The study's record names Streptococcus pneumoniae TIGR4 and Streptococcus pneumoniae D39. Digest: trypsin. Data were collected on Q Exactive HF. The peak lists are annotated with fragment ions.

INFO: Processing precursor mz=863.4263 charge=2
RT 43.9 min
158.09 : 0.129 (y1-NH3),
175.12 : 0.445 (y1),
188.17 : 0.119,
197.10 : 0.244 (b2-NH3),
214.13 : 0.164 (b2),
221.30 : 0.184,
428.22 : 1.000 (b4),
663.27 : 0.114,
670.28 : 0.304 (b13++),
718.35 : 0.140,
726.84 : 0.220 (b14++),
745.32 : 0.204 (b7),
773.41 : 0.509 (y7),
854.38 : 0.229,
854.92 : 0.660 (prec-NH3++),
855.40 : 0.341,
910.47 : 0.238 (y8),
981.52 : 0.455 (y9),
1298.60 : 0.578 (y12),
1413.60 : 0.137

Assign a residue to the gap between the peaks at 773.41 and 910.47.
For a gap of 137.06, the match is histidine (H), with residue mass 137.06.

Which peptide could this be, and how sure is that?
GRVDGMEAHGNSQIVR (0.99)

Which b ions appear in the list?
b2, b4, b7, b13 and b14.